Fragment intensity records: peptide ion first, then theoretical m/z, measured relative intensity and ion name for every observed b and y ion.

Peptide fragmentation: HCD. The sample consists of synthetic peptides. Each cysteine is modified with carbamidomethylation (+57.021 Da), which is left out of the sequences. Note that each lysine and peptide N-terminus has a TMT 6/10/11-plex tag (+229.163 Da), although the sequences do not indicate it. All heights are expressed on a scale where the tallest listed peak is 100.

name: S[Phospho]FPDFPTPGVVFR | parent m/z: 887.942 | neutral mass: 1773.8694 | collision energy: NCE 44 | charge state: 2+
# Ion m/z|RA %|assignment
175.119|80.0|y1
322.187|19.0|y2
337.703|2.0|y6^2
397.169|41.0|b1
421.256|13.0|y3
520.324|5.0|y4
544.237|3.0|b2
577.346|5.0|y5
674.398|44.0|y6
756.317|13.0|b4
775.446|7.0|y7
872.499|38.0|y8
903.385|9.0|b5
1019.567|100.0|y9
1134.594|6.0|y10
1231.647|16.0|y11
1378.715|4.0|y12

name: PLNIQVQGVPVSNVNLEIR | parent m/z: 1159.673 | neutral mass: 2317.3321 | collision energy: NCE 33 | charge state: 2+
# Ion m/z|RA %|assignment
175.119|17.0|y1
288.203|29.0|y2
327.223|3.0|b1
417.246|6.0|y3
440.307|23.0|b2
530.330|4.0|y4
554.350|51.0|b3
644.373|8.0|y5
667.434|40.0|b4
743.441|6.0|y6
795.493|57.0|b5
857.484|6.0|y7
894.561|41.0|b6
944.516|13.0|y8
1022.620|28.0|b7
1043.584|3.0|y9
1079.641|29.0|b8
1140.637|100.0|y10
1178.709|81.0|b9
1239.706|8.0|y11
1296.727|35.0|y12
1374.831|8.0|b11
1424.786|42.0|y13
1461.863|3.0|b12
1523.854|28.0|y14
1575.906|2.0|b13
1651.913|30.0|y15
1674.974|3.0|b14
1764.997|12.0|y16
1789.017|2.0|b15
1879.040|14.0|y17
1992.124|3.0|y18

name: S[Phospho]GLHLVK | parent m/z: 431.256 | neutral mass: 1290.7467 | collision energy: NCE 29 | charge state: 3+
# Ion m/z|RA %|assignment
294.718|3.0|y3^2
352.670|88.0|b4^2
363.247|16.0|y4^2
376.276|58.0|y1
397.169|5.0|b1
409.212|18.0|b5^2
448.300|3.0|y6^2
454.190|1.0|b2
458.746|4.0|b6^2
475.344|100.0|y2
567.274|19.0|b3
588.428|47.0|y3
704.333|9.0|b4

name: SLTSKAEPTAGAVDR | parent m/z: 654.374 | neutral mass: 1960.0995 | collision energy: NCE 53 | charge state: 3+
# Ion m/z|RA %|assignment
175.119|100.0|y1
290.146|9.0|y2
317.202|55.0|b1
389.214|4.0|y3
430.286|22.0|b2
460.251|4.0|y4
488.316|17.0|b5^2
517.273|6.0|y5
523.834|7.0|b6^2
531.334|16.0|b3
588.355|10.0|b7^2
618.366|10.0|b4
636.882|2.0|b8^2
687.406|3.0|b9^2
689.358|3.0|y7
786.410|14.0|y8
986.490|3.0|y10

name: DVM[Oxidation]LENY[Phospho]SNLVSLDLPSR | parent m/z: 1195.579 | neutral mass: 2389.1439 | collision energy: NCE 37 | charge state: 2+
# Ion m/z|RA %|assignment
175.119|17.0|y1
345.197|53.0|b1
359.204|32.0|y3
444.266|26.0|b2
472.288|100.0|y4
587.315|8.0|y5
591.301|9.0|b3
700.399|6.0|y6
704.385|5.0|b4
787.431|17.0|y7
833.428|6.0|b5
886.499|6.0|y8
999.583|5.0|y9
1113.626|5.0|y10
1190.500|3.0|b7
1557.731|7.0|y13
1799.858|4.0|y15

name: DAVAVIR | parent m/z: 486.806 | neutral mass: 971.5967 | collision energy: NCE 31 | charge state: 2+
# Ion m/z|RA %|assignment
175.119|80.0|y1
345.197|20.0|b1
416.234|10.0|b2
458.309|5.0|y4
515.303|25.0|b3
557.377|5.0|y5
586.340|75.0|b4
628.414|40.0|y6
685.408|100.0|b5
798.492|30.0|b6

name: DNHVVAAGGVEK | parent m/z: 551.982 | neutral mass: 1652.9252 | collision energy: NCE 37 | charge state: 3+
# Ion m/z|RA %|assignment
298.653|100.0|b3^2
345.197|4.0|b1
348.187|66.0|b4^2
376.276|24.0|y1
397.722|32.0|b5^2
433.240|22.0|b6^2
459.240|22.0|b2
468.759|3.0|b7^2
497.269|4.0|b8^2
505.318|32.0|y2
525.780|3.0|b9^2
596.299|80.0|b3
604.387|7.0|y3
661.408|18.0|y4
695.367|12.0|b4
718.430|40.0|y5
789.467|26.0|y6
794.436|4.0|b5
860.504|30.0|y7
865.473|2.0|b6
959.572|14.0|y8
1050.553|1.0|b9

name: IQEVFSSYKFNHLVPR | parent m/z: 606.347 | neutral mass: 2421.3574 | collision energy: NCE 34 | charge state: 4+
# Ion m/z|RA %|assignment
175.119|6.5|y1
272.172|16.3|y2
311.195|18.5|y5^2
368.217|4.3|y6^2
371.240|23.9|y3
413.922|2.2|y8^3
441.751|5.4|y7^2
468.277|4.3|y9^3
471.313|26.1|b2
484.324|37.0|y4
497.287|6.5|y10^3
526.298|10.9|y11^3
575.321|21.7|y12^3
600.355|100.0|b3
608.344|7.6|y13^3
620.380|17.4|y8^2
621.383|22.8|y5
647.021|16.3|b12^3
651.358|1.1|y14^3
684.715|5.4|b13^3
699.424|55.4|b4
701.911|13.0|y9^2
717.738|3.3|b14^3
735.426|6.5|y6
745.427|28.3|y10^2
770.942|10.9|b9^2
788.943|57.6|y11^2
844.477|7.6|b10^2
846.492|8.7|b5
862.478|50.0|y12^2
882.494|5.4|y7
901.498|16.3|b11^2
912.012|4.3|y13^2
933.524|2.2|b6
976.533|1.1|y14^2
1020.556|2.2|b7

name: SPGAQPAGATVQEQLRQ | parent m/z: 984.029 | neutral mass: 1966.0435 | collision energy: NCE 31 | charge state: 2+
# Ion m/z|RA %|assignment
317.202|92.9|b1
471.276|7.1|b3
542.314|28.6|b4
544.320|14.3|y4
670.372|85.7|b5
801.421|14.3|y6
825.932|64.3|y16^2
838.462|7.1|b7
910.994|28.6|b16^2
966.521|14.3|b9
1001.537|14.3|y8
1129.596|14.3|y10
1297.686|100.0|y12
1425.745|7.1|y13
1650.856|35.7|y16

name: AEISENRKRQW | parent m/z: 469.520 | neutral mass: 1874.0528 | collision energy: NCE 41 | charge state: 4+
# Ion m/z|RA %|assignment
205.097|4.0|y1
301.207|34.0|b1
372.891|9.0|y6^3
430.250|100.0|b2
462.942|2.0|b8^3
482.611|4.0|y9^3
489.257|5.0|y3
514.975|4.0|b9^3
525.625|3.0|y10^3
543.334|22.0|b3
623.354|4.0|y7^2
630.366|15.0|b4
666.870|4.0|y8^2
723.412|3.0|y9^2
759.409|9.0|b5
787.934|4.0|y10^2

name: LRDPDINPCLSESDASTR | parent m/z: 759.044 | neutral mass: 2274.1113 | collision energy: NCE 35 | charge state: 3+
# Ion m/z|RA %|assignment
175.119|20.0|y1
250.181|2.0|b2^2
307.695|36.0|b3^2
343.254|6.0|b1
363.199|4.0|y3
413.735|100.0|b5^2
434.236|53.0|y4
470.277|6.0|b6^2
499.355|3.0|b2
527.298|46.0|b7^2
549.263|4.0|y5
575.825|14.0|b8^2
611.772|9.0|y11^2
614.382|17.0|b3
636.295|24.0|y6
655.840|21.0|b9^2
712.382|5.0|b10^2
765.337|13.0|y7
826.462|33.0|b5
852.369|53.0|y8
921.449|7.0|b14^2
939.546|8.0|b6
965.453|38.0|y9
1053.589|35.0|b7
1125.484|22.0|y10
1222.537|49.0|y11
1336.580|6.0|y12
1449.664|10.0|y13
1661.744|9.0|y15

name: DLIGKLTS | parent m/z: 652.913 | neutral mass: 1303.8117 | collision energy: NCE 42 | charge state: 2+
# Ion m/z|RA %|assignment
207.098|2.0|y2
345.197|100.0|b1
458.281|66.0|b2
493.326|35.0|b5^2
549.868|16.0|b6^2
571.365|39.0|b3
600.392|13.0|b7^2
628.387|16.0|b4
677.440|7.0|y4
734.461|36.0|y5
847.545|15.0|y6
960.629|14.0|y7